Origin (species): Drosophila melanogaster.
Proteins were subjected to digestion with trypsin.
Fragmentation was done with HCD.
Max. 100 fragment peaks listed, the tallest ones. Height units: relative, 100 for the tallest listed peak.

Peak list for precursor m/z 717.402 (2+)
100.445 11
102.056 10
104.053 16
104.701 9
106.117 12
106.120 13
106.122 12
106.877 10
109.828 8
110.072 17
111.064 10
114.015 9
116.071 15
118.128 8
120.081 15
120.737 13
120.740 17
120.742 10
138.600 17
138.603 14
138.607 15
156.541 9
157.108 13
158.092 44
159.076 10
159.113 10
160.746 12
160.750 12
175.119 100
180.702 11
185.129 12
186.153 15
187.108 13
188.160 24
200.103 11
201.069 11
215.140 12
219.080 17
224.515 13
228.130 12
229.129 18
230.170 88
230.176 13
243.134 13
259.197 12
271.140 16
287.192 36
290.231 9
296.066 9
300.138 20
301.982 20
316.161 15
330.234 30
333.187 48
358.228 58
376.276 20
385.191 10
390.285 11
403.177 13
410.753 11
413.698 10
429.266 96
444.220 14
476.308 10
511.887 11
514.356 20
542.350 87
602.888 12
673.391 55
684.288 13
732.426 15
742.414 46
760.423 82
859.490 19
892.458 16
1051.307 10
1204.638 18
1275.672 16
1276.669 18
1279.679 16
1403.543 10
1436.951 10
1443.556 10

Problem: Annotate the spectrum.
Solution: 175.119 = y1+ +R | 333.187 = y3+ +SA | 892.458 = y8+ | 287.192 = b1+ +(tmt)-G | 358.228 = b2+ +A | 429.266 = b3+ +A | 542.350 = b4+ +I | 673.391 = b5+ +M | 760.423 = b6+ +S | 859.490 = b7+ +V | 157.108 = y1-H2O+ | 158.092 = y1-NH3+ | 229.129 = y2-NH3+ | 316.161 = y3-NH3+ | 444.220 = y4-H2O+ | 742.414 = b6-H2O+ | 259.197 = a1+ | 330.234 = a2+ | 514.356 = a4+ | 732.426 = a6+ | 159.076 = int. SA | 159.113 = int. SV-CO | 185.129 = int. AI | 187.108 = int. SV | 201.069 = int. MS-H2O | 215.140 = int. LE-CO | 219.080 = int. MS | 243.134 = int. LE | 102.056 = E immonium | 104.053 = M immonium | 230.170 = tag ion

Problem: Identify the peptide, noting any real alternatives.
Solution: (tmt)-GAAIMSVLESAR
Chance of being right: 99%

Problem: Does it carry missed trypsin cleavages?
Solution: None present.

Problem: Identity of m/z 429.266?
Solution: The ion observed at m/z 429.266 is b3+. It represents the first 3 residues (GAA), charge 1+.

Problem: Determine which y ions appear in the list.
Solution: y1, y3 and y8.

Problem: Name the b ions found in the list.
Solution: b1, b2, b3, b4, b5, b6 and b7.